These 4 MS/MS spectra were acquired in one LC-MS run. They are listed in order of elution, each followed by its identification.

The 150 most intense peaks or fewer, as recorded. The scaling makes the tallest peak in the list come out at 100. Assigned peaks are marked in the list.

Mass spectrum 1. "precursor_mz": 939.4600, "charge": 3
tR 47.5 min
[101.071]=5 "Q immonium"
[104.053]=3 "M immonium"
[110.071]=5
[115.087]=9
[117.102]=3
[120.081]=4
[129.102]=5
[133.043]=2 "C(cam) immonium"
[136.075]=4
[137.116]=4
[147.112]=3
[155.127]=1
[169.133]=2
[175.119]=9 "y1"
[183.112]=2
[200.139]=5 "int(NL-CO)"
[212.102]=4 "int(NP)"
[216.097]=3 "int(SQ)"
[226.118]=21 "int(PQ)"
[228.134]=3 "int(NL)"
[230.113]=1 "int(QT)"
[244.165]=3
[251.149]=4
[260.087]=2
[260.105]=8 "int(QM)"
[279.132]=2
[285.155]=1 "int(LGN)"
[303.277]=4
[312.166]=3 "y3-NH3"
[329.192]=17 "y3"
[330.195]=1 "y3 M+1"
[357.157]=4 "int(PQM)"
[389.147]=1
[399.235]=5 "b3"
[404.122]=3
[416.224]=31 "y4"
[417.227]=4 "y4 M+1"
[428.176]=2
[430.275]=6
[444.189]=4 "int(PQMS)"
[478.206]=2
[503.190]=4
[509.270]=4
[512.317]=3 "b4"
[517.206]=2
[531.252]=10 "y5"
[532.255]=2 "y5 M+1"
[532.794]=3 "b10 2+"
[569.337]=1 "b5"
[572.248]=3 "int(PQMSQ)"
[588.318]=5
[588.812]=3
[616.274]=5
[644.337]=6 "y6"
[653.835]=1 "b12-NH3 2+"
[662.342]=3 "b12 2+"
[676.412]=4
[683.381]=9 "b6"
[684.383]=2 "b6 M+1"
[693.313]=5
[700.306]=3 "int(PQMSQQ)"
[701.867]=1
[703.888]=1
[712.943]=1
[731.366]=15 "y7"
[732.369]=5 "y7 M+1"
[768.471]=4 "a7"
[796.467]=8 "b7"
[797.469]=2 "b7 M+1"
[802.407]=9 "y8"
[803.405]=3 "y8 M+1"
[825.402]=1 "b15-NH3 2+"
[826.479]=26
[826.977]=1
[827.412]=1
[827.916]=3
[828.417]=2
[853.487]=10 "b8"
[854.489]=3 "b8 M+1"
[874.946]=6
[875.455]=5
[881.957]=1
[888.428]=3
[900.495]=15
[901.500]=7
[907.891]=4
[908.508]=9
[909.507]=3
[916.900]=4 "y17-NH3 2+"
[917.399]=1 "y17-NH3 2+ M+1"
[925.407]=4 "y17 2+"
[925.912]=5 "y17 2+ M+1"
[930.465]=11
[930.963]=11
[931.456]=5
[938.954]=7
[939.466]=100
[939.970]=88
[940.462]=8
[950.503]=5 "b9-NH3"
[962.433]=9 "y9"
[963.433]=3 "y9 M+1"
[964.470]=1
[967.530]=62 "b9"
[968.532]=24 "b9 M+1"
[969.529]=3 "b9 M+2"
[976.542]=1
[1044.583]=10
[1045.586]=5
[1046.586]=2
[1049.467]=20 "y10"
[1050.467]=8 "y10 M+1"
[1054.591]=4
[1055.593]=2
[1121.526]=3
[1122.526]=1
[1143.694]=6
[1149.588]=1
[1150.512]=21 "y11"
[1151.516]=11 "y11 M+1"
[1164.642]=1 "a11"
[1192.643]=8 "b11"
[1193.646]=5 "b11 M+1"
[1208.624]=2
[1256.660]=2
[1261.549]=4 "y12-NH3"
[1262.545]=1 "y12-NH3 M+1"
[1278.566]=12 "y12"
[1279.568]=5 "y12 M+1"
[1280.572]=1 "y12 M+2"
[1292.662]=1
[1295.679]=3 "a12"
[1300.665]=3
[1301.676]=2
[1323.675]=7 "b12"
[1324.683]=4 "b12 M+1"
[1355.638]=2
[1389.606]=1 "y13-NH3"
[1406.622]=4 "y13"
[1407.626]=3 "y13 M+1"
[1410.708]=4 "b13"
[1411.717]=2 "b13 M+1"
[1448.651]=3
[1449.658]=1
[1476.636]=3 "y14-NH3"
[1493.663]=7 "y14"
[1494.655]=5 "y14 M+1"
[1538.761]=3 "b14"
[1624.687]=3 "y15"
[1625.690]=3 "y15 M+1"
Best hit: RLELGNLGNPQMSQQTSC(+57.02)ASLDSPGR
Probability: 0.90
Also possible: none close

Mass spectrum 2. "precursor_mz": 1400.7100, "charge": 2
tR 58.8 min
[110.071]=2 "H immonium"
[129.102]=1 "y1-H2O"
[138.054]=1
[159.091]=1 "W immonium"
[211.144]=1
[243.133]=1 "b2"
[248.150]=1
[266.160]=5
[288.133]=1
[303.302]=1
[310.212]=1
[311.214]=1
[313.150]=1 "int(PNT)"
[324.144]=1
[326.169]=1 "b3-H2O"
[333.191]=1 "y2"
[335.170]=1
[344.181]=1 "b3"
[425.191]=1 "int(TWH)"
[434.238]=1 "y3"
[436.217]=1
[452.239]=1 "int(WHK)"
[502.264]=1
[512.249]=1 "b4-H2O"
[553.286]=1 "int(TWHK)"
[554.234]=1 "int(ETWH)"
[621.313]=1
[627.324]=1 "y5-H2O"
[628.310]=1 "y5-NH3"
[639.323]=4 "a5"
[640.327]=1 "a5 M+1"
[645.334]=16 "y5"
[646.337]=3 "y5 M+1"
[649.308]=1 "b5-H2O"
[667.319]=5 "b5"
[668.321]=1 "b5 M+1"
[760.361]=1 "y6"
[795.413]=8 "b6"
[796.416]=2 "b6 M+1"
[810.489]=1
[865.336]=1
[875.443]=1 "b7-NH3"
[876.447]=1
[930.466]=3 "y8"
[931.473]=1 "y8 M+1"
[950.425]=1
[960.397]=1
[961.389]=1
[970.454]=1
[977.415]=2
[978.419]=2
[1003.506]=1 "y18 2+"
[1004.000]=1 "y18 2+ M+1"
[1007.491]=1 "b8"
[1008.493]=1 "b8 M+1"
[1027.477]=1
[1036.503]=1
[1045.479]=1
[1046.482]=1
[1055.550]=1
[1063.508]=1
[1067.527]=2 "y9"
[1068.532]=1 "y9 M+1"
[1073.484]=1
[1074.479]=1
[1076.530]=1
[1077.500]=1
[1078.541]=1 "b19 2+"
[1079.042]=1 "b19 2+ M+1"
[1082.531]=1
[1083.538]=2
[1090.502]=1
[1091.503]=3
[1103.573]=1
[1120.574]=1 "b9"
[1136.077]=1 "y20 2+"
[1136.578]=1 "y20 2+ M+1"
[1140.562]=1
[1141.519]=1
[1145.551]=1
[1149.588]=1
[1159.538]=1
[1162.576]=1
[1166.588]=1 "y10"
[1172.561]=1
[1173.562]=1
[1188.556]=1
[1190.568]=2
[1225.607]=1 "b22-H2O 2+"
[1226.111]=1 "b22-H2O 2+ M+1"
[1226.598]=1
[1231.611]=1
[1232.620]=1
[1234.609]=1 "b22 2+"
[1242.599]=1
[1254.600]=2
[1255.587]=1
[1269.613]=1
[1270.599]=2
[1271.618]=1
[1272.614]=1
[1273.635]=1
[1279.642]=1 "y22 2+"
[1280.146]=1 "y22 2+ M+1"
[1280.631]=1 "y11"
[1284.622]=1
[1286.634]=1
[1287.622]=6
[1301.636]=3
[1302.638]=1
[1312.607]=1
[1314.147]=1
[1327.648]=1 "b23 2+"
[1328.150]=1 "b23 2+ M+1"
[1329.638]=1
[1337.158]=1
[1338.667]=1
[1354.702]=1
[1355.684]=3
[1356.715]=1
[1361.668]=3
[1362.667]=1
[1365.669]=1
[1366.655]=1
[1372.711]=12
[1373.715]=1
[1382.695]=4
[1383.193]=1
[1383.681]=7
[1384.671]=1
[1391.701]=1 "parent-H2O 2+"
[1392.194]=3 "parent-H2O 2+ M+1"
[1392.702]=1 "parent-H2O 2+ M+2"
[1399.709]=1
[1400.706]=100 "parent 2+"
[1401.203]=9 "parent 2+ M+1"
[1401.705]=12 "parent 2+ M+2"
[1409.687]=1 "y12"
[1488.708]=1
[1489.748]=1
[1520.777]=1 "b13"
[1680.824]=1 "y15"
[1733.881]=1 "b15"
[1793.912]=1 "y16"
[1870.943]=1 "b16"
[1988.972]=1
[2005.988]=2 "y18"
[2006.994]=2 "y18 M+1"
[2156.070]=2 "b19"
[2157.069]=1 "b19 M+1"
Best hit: IETWHKPDLGTLENVHGLDPNTWK
Probability: 0.99
Also possible: none close

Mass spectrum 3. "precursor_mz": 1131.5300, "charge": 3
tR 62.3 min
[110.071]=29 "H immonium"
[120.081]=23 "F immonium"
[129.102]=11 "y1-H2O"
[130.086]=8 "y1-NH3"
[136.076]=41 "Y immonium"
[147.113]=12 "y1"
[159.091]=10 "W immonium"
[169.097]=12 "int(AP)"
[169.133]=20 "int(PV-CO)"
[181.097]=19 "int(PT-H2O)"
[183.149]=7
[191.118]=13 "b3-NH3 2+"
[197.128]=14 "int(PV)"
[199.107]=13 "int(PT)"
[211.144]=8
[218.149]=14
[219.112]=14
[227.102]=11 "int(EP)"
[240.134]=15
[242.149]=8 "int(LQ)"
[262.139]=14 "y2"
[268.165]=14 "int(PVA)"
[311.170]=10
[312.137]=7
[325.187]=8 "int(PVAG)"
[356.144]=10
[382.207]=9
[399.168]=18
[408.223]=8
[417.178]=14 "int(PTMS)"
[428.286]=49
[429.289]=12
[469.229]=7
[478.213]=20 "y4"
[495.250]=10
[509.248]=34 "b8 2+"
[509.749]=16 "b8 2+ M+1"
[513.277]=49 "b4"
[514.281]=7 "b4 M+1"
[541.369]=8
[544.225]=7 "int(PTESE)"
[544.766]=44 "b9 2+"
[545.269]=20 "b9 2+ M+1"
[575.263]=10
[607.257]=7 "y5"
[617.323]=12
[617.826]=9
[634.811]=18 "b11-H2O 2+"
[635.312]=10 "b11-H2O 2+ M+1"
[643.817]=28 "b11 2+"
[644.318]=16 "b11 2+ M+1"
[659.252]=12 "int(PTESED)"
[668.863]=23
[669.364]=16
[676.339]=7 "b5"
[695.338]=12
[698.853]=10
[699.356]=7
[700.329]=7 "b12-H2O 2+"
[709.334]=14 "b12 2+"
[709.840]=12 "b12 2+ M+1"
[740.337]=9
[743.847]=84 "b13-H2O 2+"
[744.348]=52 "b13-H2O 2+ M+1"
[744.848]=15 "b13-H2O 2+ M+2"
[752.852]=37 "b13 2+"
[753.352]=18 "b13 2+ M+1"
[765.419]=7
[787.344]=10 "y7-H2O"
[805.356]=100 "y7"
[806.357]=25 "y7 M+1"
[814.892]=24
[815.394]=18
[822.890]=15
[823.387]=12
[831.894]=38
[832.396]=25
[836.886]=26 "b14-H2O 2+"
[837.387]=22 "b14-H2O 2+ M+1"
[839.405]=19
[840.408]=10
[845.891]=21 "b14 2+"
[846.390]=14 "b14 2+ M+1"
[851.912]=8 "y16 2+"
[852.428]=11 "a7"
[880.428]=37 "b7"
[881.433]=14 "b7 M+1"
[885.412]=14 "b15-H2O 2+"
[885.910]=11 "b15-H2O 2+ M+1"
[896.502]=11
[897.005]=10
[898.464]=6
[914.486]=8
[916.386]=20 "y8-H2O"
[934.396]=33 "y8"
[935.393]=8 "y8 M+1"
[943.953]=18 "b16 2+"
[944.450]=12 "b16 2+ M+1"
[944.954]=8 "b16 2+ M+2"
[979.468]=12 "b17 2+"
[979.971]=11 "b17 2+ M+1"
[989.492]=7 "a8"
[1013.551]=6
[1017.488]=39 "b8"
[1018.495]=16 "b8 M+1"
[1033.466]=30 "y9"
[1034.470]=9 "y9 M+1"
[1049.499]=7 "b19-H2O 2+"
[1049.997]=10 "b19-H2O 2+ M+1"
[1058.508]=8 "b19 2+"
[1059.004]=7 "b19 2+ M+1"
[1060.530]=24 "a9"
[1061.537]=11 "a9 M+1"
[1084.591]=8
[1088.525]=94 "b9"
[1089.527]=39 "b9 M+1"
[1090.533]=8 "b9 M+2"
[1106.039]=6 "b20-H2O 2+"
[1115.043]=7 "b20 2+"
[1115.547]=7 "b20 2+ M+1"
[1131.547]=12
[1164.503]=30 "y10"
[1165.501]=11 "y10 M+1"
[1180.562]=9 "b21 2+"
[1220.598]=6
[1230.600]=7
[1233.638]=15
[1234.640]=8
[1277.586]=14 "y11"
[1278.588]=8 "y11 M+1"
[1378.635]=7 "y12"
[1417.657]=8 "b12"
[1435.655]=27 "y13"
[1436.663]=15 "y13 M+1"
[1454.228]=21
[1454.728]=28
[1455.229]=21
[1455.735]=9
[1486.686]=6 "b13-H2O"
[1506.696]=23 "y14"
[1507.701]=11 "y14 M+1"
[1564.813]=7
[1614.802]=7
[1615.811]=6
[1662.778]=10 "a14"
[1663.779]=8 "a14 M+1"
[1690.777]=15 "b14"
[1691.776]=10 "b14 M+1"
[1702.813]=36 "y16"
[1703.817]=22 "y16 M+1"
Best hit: RLQDYGFHAPTMSWPVAGTLMVEPTESEDK
Probability: 0.99
Also possible: none close

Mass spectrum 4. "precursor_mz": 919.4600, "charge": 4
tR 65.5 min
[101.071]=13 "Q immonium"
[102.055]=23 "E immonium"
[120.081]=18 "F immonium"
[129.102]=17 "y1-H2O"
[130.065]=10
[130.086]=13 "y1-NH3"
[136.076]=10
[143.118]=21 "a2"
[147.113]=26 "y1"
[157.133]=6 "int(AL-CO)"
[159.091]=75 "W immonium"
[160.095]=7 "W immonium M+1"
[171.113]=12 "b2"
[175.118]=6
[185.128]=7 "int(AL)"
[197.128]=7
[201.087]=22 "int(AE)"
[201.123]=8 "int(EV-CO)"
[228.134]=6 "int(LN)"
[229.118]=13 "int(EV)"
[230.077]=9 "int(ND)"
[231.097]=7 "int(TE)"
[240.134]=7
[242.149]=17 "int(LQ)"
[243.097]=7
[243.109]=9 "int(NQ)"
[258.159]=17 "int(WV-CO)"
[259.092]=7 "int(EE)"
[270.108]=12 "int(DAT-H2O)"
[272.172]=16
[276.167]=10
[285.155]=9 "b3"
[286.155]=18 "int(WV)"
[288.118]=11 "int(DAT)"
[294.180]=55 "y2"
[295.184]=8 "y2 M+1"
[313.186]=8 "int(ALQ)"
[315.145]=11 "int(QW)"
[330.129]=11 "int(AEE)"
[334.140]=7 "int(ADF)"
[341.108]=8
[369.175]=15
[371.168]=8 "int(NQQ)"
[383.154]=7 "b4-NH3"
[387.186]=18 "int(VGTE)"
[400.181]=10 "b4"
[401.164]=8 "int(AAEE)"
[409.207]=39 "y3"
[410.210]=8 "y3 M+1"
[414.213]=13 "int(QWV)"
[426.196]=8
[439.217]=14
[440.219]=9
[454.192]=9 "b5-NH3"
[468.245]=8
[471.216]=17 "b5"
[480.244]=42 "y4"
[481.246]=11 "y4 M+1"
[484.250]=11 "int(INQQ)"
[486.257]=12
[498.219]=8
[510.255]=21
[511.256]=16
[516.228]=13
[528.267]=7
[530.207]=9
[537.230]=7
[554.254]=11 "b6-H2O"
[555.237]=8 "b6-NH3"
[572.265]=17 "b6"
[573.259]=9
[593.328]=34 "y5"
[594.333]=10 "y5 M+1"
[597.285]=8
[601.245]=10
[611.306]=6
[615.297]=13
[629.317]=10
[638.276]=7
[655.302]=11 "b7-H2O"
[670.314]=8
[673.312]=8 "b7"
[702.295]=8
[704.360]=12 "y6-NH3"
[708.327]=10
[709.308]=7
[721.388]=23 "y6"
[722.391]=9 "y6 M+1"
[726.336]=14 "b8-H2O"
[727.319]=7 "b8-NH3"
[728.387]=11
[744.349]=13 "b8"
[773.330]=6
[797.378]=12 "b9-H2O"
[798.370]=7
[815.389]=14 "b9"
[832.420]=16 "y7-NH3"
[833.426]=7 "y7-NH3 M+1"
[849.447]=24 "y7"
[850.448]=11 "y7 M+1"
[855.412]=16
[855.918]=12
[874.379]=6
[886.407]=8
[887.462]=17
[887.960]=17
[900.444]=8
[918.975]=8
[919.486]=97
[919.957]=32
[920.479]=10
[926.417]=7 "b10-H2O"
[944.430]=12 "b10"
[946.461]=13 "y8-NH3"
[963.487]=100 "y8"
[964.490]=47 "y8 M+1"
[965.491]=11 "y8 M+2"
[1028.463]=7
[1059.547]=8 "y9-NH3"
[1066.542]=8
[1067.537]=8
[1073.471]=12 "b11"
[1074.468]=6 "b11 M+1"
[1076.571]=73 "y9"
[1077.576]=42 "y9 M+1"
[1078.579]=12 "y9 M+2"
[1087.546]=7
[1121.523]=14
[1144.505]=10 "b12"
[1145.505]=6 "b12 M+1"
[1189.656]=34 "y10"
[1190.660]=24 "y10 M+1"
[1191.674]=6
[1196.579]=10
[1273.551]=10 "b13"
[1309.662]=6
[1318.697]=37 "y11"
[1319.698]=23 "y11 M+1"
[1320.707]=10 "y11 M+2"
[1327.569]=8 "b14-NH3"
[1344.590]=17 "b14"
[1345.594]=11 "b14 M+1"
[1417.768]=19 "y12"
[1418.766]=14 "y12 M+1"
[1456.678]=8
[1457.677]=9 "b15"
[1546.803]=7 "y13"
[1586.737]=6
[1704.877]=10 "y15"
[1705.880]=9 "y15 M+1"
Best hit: GLNDATTAAEEAEALQWVVGTEVEIINQQLADFK picked at isotope +1
Probability: 0.90
Also possible: none close

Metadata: The biological material was derived from Homo sapiens. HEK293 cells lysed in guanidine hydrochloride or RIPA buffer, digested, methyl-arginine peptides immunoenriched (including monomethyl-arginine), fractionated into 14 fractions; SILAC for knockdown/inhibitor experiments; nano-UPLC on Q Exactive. Digested with trypsin. The spectra were recorded with HCD fragmentation.